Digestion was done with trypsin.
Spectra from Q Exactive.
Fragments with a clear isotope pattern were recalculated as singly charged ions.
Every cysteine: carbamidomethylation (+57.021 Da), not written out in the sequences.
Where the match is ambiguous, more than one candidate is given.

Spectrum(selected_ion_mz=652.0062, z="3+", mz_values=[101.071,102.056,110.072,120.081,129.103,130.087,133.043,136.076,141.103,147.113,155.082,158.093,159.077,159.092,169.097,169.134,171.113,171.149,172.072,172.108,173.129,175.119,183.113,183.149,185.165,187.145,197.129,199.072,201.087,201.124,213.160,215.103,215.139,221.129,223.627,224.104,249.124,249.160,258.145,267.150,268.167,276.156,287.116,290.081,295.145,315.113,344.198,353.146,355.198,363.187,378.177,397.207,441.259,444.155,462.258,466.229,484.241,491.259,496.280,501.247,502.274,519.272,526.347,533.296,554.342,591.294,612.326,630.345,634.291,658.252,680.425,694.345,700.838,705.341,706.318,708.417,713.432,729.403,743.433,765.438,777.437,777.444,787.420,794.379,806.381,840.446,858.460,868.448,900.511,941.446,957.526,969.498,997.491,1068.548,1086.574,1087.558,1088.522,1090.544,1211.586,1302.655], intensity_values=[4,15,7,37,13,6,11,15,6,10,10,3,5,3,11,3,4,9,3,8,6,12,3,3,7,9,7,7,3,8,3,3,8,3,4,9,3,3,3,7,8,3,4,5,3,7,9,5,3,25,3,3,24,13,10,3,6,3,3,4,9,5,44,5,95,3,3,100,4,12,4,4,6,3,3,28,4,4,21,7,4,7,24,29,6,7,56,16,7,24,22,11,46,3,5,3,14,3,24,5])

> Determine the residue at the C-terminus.
K (lysine).

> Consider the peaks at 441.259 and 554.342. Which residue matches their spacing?
A difference of 113.083 is observed; it matches leucine or isoleucine (L/I), residue mass 113.084.

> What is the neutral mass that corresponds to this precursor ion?
Computed: 1952.997 Da. Method: (m/z − 1.00728) × 3.

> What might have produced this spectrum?
RGINLPGCEVDLPAVSEK
Confidence in the match: very strong, 99%

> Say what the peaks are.
- E immonium, 102.056
- y1-H2O, 129.103
- y1-NH3, 130.087
- C(cam) immonium, 133.043
- internal-PA-CO, 141.103
- y1, 147.113
- internal-PG, 155.082
- internal-PA, 169.097
- internal-GI, 171.113
- internal-VD, 215.103
- b4^2, 221.129
- y2-H2O, 258.145
- y5^2, 267.150
- internal-LPG, 268.167
- y2, 276.156
- internal-CE, 290.081
- internal-PGC, 315.113
- internal-PAVS, 355.198
- y3, 363.187
- internal-DLPA, 397.207
- b4, 441.259
- internal-PGCE, 444.155
- y4, 462.258
- internal-PAVSE, 484.241
- a5, 526.347
- y5, 533.296
- b5, 554.342
- y6, 630.345
- internal-PGCEVD, 658.252
- a7, 680.425
- y13^2, 700.838
- b7, 708.417
- y7, 743.433
- b15-H2O^2, 787.420
- y8-H2O, 840.446
- y8, 858.460
- b8, 868.448
- y9, 957.526
- a9, 969.498
- b9, 997.491
- y10-H2O, 1068.548
- y10, 1086.574
- b11, 1211.586

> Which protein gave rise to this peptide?
Pyruvate kinase 1 (PYK1, P30615), residues 176 to 193; the same sequence is also encoded elsewhere (other genes: 1).